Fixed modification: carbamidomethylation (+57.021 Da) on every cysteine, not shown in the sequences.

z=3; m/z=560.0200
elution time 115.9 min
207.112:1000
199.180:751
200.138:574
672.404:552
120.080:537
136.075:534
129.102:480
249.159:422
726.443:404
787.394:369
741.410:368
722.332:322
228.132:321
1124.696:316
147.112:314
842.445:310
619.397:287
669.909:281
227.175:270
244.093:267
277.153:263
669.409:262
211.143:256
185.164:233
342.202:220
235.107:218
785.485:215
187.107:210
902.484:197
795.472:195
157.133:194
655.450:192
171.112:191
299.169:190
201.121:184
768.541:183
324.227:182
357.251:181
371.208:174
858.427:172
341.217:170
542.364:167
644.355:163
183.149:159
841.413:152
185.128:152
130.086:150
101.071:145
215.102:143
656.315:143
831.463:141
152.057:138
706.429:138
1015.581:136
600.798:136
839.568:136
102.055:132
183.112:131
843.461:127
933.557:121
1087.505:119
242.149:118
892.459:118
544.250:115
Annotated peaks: 147.112 y1; 357.251 y3; 542.364 y5; 655.450 y6; 768.541 y7; 839.568 y8; 1124.696 y11; 619.397 y12++; 726.443 y14++; 227.175 b2; 342.202 b3; 129.102 y1-H2O; 130.086 y1-NH3; 199.180 a2
Best match: LLDVIGDLALIGKPIK
P(correct): 99%
Modified residues: none
Chemical formula: C79H140N18O21
Cleavages seen: 10 of 15
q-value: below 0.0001
Measured neutral mass: 1677.038 Da

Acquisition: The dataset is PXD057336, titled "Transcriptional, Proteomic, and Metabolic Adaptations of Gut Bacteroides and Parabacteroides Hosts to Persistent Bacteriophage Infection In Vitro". Cleaved with trypsin. Acquisition: HCD on Orbitrap Exploris 480.